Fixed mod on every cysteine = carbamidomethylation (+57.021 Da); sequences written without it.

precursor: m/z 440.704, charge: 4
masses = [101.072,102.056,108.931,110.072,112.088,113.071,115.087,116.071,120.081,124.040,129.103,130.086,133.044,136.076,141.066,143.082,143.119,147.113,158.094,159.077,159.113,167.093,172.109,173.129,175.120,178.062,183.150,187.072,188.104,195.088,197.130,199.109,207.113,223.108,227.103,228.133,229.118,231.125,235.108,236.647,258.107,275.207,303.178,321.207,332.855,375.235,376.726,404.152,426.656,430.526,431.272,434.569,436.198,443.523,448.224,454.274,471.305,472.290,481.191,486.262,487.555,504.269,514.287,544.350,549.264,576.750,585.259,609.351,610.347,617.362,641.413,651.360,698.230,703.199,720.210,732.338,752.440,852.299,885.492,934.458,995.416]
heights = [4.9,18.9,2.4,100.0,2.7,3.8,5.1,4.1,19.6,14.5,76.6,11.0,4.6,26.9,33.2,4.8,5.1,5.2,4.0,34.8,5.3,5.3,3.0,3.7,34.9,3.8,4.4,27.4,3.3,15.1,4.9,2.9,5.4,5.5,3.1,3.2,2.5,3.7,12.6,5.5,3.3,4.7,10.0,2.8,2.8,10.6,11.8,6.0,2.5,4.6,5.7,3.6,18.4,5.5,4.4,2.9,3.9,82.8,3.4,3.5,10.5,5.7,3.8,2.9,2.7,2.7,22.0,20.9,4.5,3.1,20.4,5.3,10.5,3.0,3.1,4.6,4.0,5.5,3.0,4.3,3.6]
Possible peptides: {"GELPGHGGCGNDHPTVR": 0.99}
Formula: C71H110N26O25S
Theoretical neutral mass: 1758.7856 Da
Share of listed intensity explained: 50%
Bonds covered: 9 of 16
From protein: DNA-directed RNA polymerase subunit (NCU02103, Q7SDN0)
Residues: 171-187
Species: Neurospora crassa
Precursor neutral mass: 1758.787 Da
Residues the ladder does not order: G1-E2, P4-G5, G7-C9, G10-D12, T15-V16
Peak annotations: {"imm(E)": 102.06, "imm(H)": 110.07, "imm(R-NH3)": 112.09, "imm(C(cam))": 133.04, "y1-NH3": 158.09, "a2": 159.08, "internal GH-CO": 167.09, "y1": 175.12, "b2": 187.07, "internal GH": 195.09, "internal PT": 199.11, "y4-NH3++": 228.13, "y4++": 236.65, "y3": 375.24, "y12+++": 436.20, "y8++": 448.22, "y4-H2O": 454.27, "y4": 472.29, "y14+++": 487.56, "y11-NH3++": 576.75, "y11++": 585.26, "y5": 609.35}

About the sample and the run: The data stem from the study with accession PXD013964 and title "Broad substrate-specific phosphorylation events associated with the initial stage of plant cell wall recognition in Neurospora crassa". Species: Neurospora crassa. Conditions of this sample: strain: FGSC 2489; genotype: wild type; medium: Vogel's salts, pre-grown on 2% sucrose; treatment: cellobiose; dose: 0.5%; time: 2 minute. The peptides result from digestion with trypsin. Acquisition was done on Q Exactive.